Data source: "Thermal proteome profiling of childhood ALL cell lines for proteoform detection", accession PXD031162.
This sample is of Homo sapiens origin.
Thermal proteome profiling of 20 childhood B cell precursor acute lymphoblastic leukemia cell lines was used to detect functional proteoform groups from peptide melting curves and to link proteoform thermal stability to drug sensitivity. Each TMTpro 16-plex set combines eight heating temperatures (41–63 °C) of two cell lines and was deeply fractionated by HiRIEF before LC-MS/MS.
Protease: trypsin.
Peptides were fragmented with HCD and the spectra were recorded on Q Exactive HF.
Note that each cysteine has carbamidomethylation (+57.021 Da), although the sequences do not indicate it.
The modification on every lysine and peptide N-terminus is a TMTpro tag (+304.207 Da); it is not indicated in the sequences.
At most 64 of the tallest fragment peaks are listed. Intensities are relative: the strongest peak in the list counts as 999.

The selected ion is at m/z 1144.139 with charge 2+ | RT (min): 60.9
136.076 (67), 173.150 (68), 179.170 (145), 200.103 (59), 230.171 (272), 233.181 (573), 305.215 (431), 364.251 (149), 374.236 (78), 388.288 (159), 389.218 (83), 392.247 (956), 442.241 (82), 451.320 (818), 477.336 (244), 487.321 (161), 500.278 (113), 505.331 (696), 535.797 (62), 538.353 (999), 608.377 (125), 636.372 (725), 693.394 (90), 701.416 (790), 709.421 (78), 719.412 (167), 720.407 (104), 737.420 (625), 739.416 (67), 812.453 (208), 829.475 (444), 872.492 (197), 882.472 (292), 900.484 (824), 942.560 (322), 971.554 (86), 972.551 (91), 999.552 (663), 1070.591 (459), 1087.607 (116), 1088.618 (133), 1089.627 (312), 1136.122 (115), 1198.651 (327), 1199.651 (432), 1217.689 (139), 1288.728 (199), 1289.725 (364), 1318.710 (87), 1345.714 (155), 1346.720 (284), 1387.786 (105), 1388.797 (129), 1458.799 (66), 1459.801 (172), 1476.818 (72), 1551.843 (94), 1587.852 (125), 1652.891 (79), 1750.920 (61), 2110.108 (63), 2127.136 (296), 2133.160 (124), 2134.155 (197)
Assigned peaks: 451.320 = y1 +K, 538.353 = y2 +S, 701.416 = y3 +Y, 829.475 = y4 +Q, 942.560 = y5 +L, 1089.627 = y6 +F, 1217.689 = y7 +Q, 1288.728 = y8 +A, 1387.786 = y9 +V, 392.247 = b1 +S, 505.331 = b2 +I, 636.372 = b3 +M, 737.420 = b4 +T, 900.484 = b5 +Y, 999.552 = b6 +V, 1070.591 = b7 +A, 1198.651 = b8 +Q, 1345.714 = b9 +F, 1458.799 = b10 +L, 812.453 = y4-17, 487.321 = b2-18, 719.412 = b4-18, 882.472 = b5-18, 364.251 = a1, 477.336 = a2, 608.377 = a3, 709.421 = a4, 872.492 = a5, 971.554 = a6, 200.103 = AQ internal, 389.218 = QFL internal, 136.076 = imm(Y), 305.215 = tag ion, 972.551 = a6 iso1, 1199.651 = b8 iso1, 1388.797 = y9 iso1
Peptide matches:
  SIMTYVAQFLQYSK (0.99)
PTMs: only the fixed ones | Chemical formula: C94[13C]14H169N19[15N]4O28S | Theoretical neutral mass: 2286.2579 Da | Share of listed intensity explained: 75% | Bonds covered: 13 of 13 | Organism: Homo sapiens | Neutral mass: 2286.263 Da | Order taken from the database: none